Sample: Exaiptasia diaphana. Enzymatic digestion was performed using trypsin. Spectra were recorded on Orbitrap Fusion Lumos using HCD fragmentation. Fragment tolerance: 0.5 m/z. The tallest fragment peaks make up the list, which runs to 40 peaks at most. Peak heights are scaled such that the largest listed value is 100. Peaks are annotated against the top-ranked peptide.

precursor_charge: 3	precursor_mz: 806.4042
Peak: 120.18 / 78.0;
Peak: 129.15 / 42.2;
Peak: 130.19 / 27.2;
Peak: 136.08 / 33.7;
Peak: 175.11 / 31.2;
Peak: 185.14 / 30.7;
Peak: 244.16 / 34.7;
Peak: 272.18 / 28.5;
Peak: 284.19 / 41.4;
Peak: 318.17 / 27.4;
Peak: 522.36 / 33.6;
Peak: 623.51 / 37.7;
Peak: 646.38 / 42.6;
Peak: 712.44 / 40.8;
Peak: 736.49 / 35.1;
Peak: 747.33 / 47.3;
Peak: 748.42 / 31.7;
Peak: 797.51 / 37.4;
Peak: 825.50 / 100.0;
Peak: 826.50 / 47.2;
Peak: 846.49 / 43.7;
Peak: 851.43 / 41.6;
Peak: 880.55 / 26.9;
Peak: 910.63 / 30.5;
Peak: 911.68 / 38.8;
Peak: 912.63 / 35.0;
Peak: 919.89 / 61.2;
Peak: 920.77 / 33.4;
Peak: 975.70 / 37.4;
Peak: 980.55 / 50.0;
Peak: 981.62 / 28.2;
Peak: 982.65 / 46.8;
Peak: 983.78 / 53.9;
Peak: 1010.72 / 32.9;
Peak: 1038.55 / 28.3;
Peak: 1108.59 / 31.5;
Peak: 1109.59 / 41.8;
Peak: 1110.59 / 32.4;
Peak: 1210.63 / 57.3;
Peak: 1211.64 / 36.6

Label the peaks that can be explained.
175.11 -> y(1), 522.36 -> y(4), 623.51 -> y(5), 736.49 -> y(6), 851.43 -> y(7), 980.55 -> y(8), 1109.59 -> y(9), 1210.63 -> y(10), 910.63 -> y(16)(2+), 1010.72 -> y(18)(2+), 712.44 -> b(6), 825.50 -> b(7), 1108.59 -> b(10), 120.18 -> F immonium, 826.50 -> b(7) iso1, 981.62 -> y(8) iso1, 1110.59 -> y(9) iso1, 1211.64 -> y(10) iso1

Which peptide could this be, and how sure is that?
M(ox)LHLSNIPEGVTEEDLTSLFR, probability 0.98

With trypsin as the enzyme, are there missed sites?
It has none.

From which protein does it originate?
RRM domain-containing protein (A0A913XWN3), residues 447 to 467.